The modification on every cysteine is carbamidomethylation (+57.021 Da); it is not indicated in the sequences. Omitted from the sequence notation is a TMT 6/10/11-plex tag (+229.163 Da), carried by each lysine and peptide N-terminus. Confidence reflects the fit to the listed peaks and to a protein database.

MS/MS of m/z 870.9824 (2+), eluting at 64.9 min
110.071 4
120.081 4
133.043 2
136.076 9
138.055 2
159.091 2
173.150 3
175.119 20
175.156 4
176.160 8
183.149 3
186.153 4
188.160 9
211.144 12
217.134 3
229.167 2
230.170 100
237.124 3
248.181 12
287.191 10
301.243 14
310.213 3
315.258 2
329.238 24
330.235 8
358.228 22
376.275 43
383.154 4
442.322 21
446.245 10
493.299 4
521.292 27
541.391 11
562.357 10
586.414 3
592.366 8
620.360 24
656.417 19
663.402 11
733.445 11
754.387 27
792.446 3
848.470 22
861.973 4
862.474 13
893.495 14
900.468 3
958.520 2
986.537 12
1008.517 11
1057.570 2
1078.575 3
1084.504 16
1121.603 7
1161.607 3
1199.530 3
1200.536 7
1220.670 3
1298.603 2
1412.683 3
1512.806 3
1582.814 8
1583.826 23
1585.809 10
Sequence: GAYVIDTETWK (prob. 99%)
Theoretical neutral mass: 1739.9500 Da; Precursor mass error: +0.2 ppm; Explained intensity: 53%; Backbone bonds with an ion: 10 of 10; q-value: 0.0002
Labelled peaks: y1 = 376.275, y2 = 562.357, y3 = 663.402, y4 = 792.446, y5 = 893.495, y6 = 1008.517, y7 = 1121.603, y8 = 1220.670, b1 = 287.191, b2 = 358.228, b3 = 521.292, b4 = 620.360, b5 = 733.445, b6 = 848.470, b9-H2O = 1161.607, a2 = 330.235, a3 = 493.299, a4 = 592.366, precursor-H2O++ = 861.973, precursor-NH3++ = 862.474, immonium Y = 136.076, immonium W = 159.091, whole tag = 230.170

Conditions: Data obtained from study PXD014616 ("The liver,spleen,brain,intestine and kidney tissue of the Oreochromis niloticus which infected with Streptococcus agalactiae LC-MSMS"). Sampled organism(s): Oreochromis niloticus niloticus. Experimental condition: fraction: 10. Digestion was done with trypsin. Acquisition details: instrument Q Exactive, fragmentation HCD.